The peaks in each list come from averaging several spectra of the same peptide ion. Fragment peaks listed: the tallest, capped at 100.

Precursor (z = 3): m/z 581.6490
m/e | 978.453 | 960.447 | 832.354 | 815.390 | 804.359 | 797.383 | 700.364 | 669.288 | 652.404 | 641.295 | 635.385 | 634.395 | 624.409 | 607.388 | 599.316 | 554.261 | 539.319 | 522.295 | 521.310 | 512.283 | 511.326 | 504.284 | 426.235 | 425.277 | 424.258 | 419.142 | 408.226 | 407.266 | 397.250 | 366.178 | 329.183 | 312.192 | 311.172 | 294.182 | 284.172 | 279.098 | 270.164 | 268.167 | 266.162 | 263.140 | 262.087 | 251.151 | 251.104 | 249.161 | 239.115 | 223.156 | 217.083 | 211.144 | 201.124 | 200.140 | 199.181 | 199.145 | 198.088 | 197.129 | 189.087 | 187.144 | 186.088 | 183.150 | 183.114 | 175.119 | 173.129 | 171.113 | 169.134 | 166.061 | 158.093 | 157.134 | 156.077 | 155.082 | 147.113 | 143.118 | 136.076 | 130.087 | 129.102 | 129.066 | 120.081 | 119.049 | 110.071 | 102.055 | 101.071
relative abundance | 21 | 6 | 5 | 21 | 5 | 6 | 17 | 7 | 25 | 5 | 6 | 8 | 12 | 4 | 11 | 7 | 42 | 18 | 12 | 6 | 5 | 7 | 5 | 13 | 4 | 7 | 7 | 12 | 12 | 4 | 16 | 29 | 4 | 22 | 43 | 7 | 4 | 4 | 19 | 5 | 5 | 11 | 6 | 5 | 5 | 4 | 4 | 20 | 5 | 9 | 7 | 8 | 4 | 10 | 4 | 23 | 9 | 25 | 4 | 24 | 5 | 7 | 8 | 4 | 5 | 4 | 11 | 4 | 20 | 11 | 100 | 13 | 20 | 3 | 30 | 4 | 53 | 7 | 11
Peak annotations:
- 147.113: y1+
- 284.172: y2+
- 512.283: y4+
- 599.316: y5+
- 700.364: y6+
- 815.390: y7+
- 978.453: y8+
- 211.144: b2+
- 312.192: b3+
- 425.277: b4+
- 539.319: b5+
- 652.404: b6+
- 129.102: y1-H2O+
- 130.087: y1-NH3+
- 266.162: y2-H2O+
- 797.383: y7-H2O+
- 960.447: y8-H2O+
- 294.182: b3-H2O+
- 407.266: b4-H2O+
- 521.310: b5-H2O+
- 522.295: b5-NH3+
- 634.395: b6-H2O+
- 183.150: a2+
- 511.326: a5+
- 624.409: a6+
- 189.087: int. TS
- 217.083: int. N(+0.98)T
- 223.156: int. LH-CO
- 251.104: int. YN(+0.98)-CO
- 251.151: int. LH
- 279.098: int. YN(+0.98)
- 311.172: int. TIN-H2O
- 329.183: int. TIN
- 366.178: int. DLH
- 419.142: int. N(+0.98)TSD
- 504.284: int. NLLY
- 110.071: imm. H
- 136.076: imm. Y
Sequences that fit:
* PLTINLLYN(+0.98)TSDLHK, probability 0.99
Theoretical neutral mass: 1741.9251 Da; Intensity explained: 68%; Bonds covered: 12 of 14; Stretches of unproven order: P1-L2, D12-L13

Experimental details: Organism(s): Escherichia coli. These are HCD spectra.